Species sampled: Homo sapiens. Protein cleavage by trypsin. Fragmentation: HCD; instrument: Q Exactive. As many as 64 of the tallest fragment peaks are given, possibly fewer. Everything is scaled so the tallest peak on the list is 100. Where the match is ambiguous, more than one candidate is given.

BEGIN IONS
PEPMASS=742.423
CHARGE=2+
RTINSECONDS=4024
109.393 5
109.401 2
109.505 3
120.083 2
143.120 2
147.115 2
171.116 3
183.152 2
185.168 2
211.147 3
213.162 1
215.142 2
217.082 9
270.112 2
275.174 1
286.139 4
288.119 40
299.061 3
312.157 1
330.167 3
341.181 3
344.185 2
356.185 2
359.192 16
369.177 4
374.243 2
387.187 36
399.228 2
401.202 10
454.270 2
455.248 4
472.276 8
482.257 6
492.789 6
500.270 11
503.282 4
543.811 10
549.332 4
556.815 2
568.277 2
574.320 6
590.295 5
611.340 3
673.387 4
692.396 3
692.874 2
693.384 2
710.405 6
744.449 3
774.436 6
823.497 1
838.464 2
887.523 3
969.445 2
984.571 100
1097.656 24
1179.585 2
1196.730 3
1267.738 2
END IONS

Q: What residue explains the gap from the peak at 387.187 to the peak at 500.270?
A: Difference 113.083, in line with leucine or isoleucine (L/I) (residue mass 113.084).

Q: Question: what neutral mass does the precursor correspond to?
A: It is 1482.831 Da, since (m/z − 1.00728) × 2 gives that value.

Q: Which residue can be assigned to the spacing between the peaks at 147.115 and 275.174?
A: The match is glutamine (Q): gap 128.059, residue mass 128.059.

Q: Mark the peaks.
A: 147.115 = y1, 217.082 = b2, 270.112 = b3-H2O, 275.174 = y2, 286.139 = internal DAV, 288.119 = b3, 359.192 = a4, 369.177 = b4-H2O, 374.243 = y3, 387.187 = b4, 401.202 = internal TVAE, 472.276 = a5, 482.257 = b5-H2O, 492.789 = y9 2+, 500.270 = b5, 503.282 = y4, 549.332 = y10 2+, 574.320 = y5, 611.340 = internal PLTVAE, 673.387 = y6, 692.396 = b7-H2O, 710.405 = b7, 774.436 = y7, 887.523 = y8, 984.571 = y9, 1097.656 = y10, 1196.730 = y11

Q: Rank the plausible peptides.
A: TDAVLPLTVAEVQK (confident, 99%)

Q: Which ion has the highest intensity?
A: The peak at m/z 984.571 is the ion y9, which here means the last 9 residues (PLTVAEVQK), charge 1+.

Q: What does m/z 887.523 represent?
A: What appears at m/z 887.523 is y8, namely the last 8 residues (LTVAEVQK), charge 1+.

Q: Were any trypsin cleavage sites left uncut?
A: None were missed.